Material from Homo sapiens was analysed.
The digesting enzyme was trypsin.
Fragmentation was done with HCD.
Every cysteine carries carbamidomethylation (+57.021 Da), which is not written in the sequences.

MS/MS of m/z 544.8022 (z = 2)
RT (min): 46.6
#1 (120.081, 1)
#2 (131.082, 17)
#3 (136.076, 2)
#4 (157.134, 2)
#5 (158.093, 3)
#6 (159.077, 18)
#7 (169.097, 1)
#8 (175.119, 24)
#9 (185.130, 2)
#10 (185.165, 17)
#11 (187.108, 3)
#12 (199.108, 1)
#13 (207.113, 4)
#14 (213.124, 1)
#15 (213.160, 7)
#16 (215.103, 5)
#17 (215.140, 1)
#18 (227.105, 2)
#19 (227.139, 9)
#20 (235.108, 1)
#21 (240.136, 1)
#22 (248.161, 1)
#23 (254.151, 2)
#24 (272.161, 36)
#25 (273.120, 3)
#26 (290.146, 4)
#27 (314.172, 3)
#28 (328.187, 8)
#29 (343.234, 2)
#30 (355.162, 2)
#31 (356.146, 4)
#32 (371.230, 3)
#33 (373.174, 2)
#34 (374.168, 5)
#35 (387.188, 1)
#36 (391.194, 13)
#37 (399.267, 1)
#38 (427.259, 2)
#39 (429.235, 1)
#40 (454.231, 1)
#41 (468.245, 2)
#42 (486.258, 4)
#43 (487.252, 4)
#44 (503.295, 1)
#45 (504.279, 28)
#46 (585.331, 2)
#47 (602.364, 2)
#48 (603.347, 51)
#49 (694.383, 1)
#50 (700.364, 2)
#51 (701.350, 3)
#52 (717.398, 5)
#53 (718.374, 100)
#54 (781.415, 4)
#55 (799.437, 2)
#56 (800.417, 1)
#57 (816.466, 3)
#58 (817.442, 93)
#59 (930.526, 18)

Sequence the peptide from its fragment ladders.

Converting the precursor at m/z 544.8022 (2+) to neutral mass gives 1087.590 Da.

y ladder (C-terminus first), start = water + proton (19.018):
y1 175.119: +156.101 = R
y2 290.146: +115.027 = maybe D
y3 391.194: +101.048 = T
y4 504.279: +113.085 = L/I
y5 603.347: +99.068 = V
y6 718.374: +115.027 = D
y7 817.442: +99.068 = V
y8 930.526: +113.084 = L/I
Intact peptide (MH+) less the final y ion: 158.07 = a gap that fits A + S, or G + T (order open)

Reading the b ions from the N-terminus, with a proton (1.007) as the start:
b2 159.077: +158.070 = a gap that fits A + S, or G + T (order open)
b3 272.161: +113.084 = L/I
b4 371.230: +99.069 = V
b5 486.258: +115.028 = D
b6 585.331: +99.073 = V

Putting the steps together: [158.070 Da]LVDVLT[115.027 Da]R. This is not a full sequence. L is written for L/I.

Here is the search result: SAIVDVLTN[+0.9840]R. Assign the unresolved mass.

158.070: SA, 158.069 by calculation
115.027: N[+0.9840], 115.027 by calculation
Peptide mass: 1087.587 Da (calculated).

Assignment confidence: 99%
Fragment matches:
131.082	a2
157.134	int(AI-CO)
158.093	y1-NH3
159.077	b2
175.119	y1
185.130	int(AI)
185.165	int(IV-CO)
187.108	int(VD-CO)
213.160	int(IV)
215.103	int(VD)
215.140	int(LT)
254.151	b3-H2O
272.161	b3
273.120	y2-NH3
290.146	y2
314.172	int(VDV)
328.187	int(IVD)
343.234	a4
371.230	b4
374.168	y3-NH3
391.194	y3
427.259	int(IVDV)
429.235	int(DVLT)
468.245	b5-H2O
486.258	b5
487.252	y4-NH3
504.279	y4
585.331	b6
603.347	y5
700.364	y6-H2O
701.350	y6-NH3
718.374	y6
799.437	y7-H2O
800.417	y7-NH3
817.442	y7
930.526	y8